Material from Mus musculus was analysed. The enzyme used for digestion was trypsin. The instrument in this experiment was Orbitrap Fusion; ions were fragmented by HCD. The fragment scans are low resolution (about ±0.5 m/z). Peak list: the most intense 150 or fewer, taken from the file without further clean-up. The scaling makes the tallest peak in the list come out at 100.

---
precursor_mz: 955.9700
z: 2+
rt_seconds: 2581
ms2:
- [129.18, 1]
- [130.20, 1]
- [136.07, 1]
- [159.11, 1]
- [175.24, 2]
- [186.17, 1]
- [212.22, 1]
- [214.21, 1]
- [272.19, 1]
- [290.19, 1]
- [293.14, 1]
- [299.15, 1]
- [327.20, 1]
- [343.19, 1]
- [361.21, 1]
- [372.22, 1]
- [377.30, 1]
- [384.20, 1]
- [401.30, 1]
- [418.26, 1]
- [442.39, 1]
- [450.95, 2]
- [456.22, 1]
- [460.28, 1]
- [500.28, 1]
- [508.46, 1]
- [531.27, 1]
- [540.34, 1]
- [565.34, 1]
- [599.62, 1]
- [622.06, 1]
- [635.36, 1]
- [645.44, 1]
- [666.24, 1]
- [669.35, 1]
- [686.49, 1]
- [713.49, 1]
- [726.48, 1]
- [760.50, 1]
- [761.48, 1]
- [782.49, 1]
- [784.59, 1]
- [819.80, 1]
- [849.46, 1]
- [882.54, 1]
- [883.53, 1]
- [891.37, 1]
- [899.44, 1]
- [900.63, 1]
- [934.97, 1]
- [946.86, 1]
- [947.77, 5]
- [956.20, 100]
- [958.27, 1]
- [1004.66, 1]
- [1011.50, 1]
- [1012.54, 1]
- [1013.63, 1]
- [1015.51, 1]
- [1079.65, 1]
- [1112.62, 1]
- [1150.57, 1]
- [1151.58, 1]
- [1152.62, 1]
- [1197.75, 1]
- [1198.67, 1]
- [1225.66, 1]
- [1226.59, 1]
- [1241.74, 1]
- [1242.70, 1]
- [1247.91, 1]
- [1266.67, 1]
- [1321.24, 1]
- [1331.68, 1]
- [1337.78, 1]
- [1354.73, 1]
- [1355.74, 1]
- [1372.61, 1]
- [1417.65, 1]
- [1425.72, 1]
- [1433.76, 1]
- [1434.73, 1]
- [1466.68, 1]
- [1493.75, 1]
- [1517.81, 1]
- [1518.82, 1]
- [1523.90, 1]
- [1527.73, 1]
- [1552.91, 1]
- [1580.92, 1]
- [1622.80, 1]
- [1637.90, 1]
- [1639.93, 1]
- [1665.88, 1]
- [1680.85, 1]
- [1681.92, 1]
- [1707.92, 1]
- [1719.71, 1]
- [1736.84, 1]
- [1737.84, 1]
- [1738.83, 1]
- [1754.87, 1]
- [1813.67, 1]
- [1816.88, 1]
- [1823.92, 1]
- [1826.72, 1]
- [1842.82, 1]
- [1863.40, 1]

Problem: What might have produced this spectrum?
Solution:
- NVYYELNDVRNIQDR [99%]

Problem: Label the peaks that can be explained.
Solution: 136.07 [immonium Y], 175.24 [y1], 186.17 [a2], 214.21 [b2], 272.19 [y2-H2O], 290.19 [y2], 377.30 [b3], 401.30 [y3-NH3], 418.26 [y3], 450.95 [y7^2], 508.46 [y8^2], 531.27 [y4], 540.34 [b4], 565.34 [y9^2], 622.06 [y10^2], 645.44 [y5], 669.35 [b5], 686.49 [y11^2], 782.49 [b6], 784.59 [y6-NH3], 849.46 [y13^2], 882.54 [y7-H2O], 883.53 [y7-NH3], 900.63 [y7], 946.86 [precursor-H2O^2], 1011.50 [b8], 1012.54 [b8+i], 1015.51 [y8], 1112.62 [y9-NH3], 1225.66 [y10-NH3], 1226.59 [y10-NH3+i], 1266.67 [b10], 1354.73 [y11-NH3], 1355.74 [y11-NH3+i], 1736.84 [b14], 1737.84 [b14+i]

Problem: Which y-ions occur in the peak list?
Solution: y1, y2, y3, y4, y5, y7, y8, y9, y10, y11 and y13.